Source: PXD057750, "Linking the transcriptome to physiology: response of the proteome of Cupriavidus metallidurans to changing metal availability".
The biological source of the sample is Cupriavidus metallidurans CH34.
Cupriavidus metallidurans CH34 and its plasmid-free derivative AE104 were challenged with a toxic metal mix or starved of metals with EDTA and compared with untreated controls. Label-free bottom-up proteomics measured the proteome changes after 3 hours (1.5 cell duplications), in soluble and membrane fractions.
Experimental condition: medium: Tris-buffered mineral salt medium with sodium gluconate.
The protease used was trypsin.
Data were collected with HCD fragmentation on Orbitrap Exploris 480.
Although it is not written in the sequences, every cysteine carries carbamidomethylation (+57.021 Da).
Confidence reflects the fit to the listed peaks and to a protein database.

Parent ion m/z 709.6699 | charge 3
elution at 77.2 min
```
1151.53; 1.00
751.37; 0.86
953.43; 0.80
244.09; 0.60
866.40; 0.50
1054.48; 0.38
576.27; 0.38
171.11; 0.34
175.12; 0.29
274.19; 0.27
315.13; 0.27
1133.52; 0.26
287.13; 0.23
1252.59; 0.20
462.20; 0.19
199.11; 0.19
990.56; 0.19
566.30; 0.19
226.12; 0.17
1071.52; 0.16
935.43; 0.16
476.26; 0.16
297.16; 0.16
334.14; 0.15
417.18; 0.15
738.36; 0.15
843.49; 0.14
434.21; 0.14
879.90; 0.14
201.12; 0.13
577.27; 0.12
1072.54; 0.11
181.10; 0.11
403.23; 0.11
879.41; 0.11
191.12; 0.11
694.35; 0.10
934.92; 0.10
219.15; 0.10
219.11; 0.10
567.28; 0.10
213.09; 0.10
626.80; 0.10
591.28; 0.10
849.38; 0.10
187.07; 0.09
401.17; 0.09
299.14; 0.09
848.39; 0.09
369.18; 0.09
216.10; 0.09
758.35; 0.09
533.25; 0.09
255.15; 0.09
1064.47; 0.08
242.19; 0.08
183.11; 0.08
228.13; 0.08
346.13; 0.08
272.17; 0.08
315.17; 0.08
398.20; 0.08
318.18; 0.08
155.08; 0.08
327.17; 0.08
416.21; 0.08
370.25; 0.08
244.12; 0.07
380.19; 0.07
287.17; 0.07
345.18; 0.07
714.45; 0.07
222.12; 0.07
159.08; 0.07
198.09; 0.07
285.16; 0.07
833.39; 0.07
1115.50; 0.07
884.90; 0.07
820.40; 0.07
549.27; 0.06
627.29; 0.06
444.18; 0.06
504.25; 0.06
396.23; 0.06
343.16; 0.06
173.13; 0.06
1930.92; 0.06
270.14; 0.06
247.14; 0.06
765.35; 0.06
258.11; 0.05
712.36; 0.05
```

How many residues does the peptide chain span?
21 residues in total.

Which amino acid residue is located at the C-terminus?
Arginine, i.e. R.

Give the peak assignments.
mz,ion
159.08,int(AD-CO)
171.11,int(VA)
173.13,int(VT-CO)
175.12,y1
181.10,int(TP-H2O)
183.11,int(VT-H2O)
187.07,int(AD)
191.12,int(AF-CO)
199.11,int(TP)
201.12,int(VT)
216.10,a3
219.11,int(AF)
219.15,int(FV-CO)
228.13,int(VAG)
244.09,b3
247.14,int(FV)
258.11,int(ADA)
274.19,y2
287.13,a4
315.13,b4
318.18,int(AFV)
334.14,int(DAF)
345.18,int(GSVT)
401.17,int(PTSN[+0.9840])
403.23,y3
434.21,a5
444.18,b5-H2O
462.20,b5
549.27,y4-NH3
566.30,y4
567.28,y10-H2O++
576.27,y10++
626.80,y11++
694.35,y5
751.37,y6
758.35,b9-H2O
833.39,y16++
848.39,y7-H2O
849.38,y7-NH3
866.40,y7
935.43,y8-H2O
953.43,y8
1054.48,y9
1133.52,y10-H2O
1151.53,y10
1252.59,y11

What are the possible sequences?
GADAFVAGSVTPTSN[+0.9840]GQYEVR
Estimated probability: 0.99
Alternative assignments: none

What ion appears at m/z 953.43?
m/z 953.43, ion y8, the last 8 residues (SNGQYEVR), charge 1+.

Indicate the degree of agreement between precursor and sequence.
The error is -1.8 ppm relative to the theoretical m/z of 709.6712.

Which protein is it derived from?
Tol-Pal system protein TolB (tolB, Q1LJX8), residues 113 to 133.